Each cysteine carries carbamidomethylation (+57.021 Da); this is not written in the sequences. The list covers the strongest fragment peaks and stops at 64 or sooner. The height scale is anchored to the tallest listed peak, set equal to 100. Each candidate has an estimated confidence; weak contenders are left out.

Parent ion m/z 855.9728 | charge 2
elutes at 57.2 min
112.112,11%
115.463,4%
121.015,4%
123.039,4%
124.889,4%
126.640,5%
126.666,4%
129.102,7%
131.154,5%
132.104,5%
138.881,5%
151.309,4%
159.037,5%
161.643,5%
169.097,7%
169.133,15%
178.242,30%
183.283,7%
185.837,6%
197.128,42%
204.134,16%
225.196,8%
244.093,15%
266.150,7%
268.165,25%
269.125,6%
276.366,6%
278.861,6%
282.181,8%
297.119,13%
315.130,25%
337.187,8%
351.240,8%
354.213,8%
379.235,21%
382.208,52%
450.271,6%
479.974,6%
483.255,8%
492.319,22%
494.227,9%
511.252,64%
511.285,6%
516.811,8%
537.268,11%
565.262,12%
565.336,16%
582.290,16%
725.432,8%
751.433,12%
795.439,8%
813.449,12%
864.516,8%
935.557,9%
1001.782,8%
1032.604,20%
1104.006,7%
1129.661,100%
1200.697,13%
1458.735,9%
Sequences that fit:
1) KYGNLLPTLSLNYSK, probability 0.60
Neutral mass: 1709.931 Da
Fragment annotation:
  129.102 y1-H2O
  494.227 y4-NH3
  511.252 y4
  1200.697 b11

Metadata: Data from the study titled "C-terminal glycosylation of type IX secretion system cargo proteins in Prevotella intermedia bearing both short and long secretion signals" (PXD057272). Derived from Prevotella intermedia ATCC 25611 = DSM 20706. Anaerobic culture 24 h; membrane, vesicle and culture fluid fractions; partial TFMS deglycosylation; SDS-PAGE into 12 gel segments, in-gel trypsin digestion; nanoLC-MS/MS on Orbitrap Fusion Lumos with FAIMS (-25/-45 V), HCD and targeted CID. Sample details: strain: ATCC 25611; medium: brain-heart infusion and tryptic soy broth with hemin, vitamin K and cysteine; time: 24 h growth. Enzyme: trypsin. Measurements were performed with Orbitrap Fusion Lumos as the instrument.